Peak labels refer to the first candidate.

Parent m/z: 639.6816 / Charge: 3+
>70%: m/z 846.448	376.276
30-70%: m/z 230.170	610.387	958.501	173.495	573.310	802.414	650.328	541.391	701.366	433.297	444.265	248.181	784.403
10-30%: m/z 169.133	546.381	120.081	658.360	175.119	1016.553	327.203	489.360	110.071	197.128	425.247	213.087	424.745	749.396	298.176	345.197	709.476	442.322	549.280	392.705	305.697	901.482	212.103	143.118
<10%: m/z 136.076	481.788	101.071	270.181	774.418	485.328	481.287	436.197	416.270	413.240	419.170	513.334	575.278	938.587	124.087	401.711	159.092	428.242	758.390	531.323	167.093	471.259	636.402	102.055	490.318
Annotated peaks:
ion	m/z
immonium Q	101.071
immonium E	102.055
y1	175.119
intact tag	230.170
internal-VGL	270.181
internal-PVT	298.176
b1	345.197
a2	416.270
y3-NH3	419.170
y3	436.197
b2	444.265
y4	549.280
b3	573.310
y5	650.328
b4	701.366
y6	749.396
a5	774.418
b5-H2O	784.403
b5	802.414
y7	846.448
b6	901.482
b7	958.501
y9	1016.553
Call: (tmt)-DVEQTVGLPVTLTC(cam)R
Certainty: firm
Calculated monoisotopic mass: 1916.0240 Da | Precursor error: -0.5 ppm | Cleavages seen: 13 of 14 | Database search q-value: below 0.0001 | Precursor neutral mass: 1916.023 Da | Stretches of unproven order: T13-C14

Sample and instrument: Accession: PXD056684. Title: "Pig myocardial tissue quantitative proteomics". Sample from Sus scrofa domesticus. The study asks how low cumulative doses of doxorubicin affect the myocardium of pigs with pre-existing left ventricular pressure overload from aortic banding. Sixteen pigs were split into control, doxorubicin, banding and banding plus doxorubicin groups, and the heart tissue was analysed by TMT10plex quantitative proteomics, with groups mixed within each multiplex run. Experimental condition: strain: Large White; material: myocardial tissue. The digest was prepared with trypsin. These are HCD spectra acquired on Orbitrap Fusion.